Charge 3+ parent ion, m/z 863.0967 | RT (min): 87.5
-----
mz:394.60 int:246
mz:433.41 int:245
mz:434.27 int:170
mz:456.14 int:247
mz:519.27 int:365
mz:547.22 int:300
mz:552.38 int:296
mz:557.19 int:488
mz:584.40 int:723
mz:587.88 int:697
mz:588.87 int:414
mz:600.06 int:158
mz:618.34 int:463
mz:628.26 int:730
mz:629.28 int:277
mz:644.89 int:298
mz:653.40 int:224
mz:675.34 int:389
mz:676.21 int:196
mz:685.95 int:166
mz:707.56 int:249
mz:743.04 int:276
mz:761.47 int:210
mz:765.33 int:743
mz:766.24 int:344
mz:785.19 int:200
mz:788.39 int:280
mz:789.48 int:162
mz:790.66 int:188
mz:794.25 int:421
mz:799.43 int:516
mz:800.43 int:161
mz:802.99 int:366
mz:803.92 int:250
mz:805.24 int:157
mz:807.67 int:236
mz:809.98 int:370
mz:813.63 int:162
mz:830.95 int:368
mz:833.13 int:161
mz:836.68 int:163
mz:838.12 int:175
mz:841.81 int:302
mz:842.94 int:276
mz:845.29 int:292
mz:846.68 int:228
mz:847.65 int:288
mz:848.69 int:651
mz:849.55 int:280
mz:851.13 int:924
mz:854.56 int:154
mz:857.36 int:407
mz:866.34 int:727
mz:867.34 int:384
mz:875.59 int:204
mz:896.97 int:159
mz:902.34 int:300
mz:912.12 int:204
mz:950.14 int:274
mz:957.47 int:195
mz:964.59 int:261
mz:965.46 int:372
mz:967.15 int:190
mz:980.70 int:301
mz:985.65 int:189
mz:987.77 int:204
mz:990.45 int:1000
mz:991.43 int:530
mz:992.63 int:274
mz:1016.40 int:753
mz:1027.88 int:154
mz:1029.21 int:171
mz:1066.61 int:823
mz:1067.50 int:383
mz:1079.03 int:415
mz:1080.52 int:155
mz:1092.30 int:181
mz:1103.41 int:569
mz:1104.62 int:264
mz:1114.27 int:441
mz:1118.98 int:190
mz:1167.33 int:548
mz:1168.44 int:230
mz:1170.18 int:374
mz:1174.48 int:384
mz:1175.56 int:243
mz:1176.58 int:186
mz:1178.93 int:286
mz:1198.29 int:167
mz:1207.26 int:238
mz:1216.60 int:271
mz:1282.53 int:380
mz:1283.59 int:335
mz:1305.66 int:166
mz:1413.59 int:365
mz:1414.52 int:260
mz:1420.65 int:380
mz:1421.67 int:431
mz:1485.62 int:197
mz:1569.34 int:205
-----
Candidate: (+229.16)-MASVGLSDIAMDTTVTHATSHGR
Conf.: 99%
Elemental formula: C104[13C]4H180N31[15N]O37S2
Error: -1.9 ppm
Backbone bonds with an ion: 18 of 22
Taxon: Homo sapiens
Measured neutral mass: 2586.268 Da
Stretches of unproven order: A2-S3, S7-D8, S20-G22
Peak identities:
ion	m/z
y4	456.14
b3	519.27
y5	557.19
y11++	584.40
b4	618.34
y6	628.26
y6 isotope	629.28
b11++	653.40
b5	675.34
b5 isotope	676.21
y13++	707.56
y14++ or y22+++	743.04
b13++	761.47
y7	765.33
y7 isotope	766.24
b6	788.39
b6 isotope	789.48
y15++	799.43
b14-H2O++	802.99
y8	866.34
y8 isotope	867.34
b16++	912.12
y9	965.46
b17++	980.70
y19++	985.65
b8	990.45
b8 isotope	991.43
b18++	1016.40
b19++ or y10	1066.61
b9	1103.41
y22++	1114.27
b10	1174.48
b10 isotope	1175.56
b22++	1207.26
y12	1282.53
y12 isotope	1283.59
b11	1305.66
y13	1413.59
y13 isotope	1414.52
b12	1420.65

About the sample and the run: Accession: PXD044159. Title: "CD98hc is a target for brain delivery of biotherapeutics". This sample is of Homo sapiens origin. Proteolytic enzyme: trypsin. Fragment spectra were generated by CID and measured on Orbitrap Fusion. Fragment masses are of low resolution, good to about 0.5 m/z.